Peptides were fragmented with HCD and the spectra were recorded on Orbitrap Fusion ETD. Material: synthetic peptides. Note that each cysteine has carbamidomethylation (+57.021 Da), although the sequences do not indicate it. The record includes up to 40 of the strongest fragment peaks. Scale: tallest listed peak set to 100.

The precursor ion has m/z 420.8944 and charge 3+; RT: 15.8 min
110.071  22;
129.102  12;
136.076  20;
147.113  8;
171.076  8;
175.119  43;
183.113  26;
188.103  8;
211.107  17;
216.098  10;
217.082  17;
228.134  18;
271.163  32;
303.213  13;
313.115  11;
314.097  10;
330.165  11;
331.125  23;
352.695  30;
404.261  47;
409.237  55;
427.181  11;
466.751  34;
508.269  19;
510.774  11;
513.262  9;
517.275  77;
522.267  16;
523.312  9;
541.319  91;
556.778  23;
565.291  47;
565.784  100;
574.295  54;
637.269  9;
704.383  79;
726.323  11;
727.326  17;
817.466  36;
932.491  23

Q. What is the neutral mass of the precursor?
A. (m/z − 1.00728) × 3 = 1259.661 Da.

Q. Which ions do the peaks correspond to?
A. 175.119 y1 +R; 303.213 y2 +K; 404.261 y3 +T; 541.319 y4 +H; 271.163 y4++; 704.383 y5 +Y; 352.695 y5++; 817.466 y6 +L; 409.237 y6++; 932.491 y7 +D; 466.751 y7++; 517.275 y8++ +T; 574.295 y9++ +N; 228.134 b2 +LN; 523.312 y4-H2O; 508.269 y8-H2O++; 565.291 y9-H2O++; 565.784 y9-NH3++; 211.107 b2-NH3; 427.181 b4-NH3; 188.103 int NT-CO; 216.098 int NT; 217.082 int TD; 313.115 int NTD-H2O; 330.165 int TDL; 331.125 int NTD; 110.071 imm H; 136.076 imm Y

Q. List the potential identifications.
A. LNTDLYHTKR
Confidence in the match: confident, 99%

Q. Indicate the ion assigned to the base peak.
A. That's y9-NH3++ at m/z 565.784, in other words the last 9 residues (NTDLYHTKR), charge 2+ after loss of ammonia.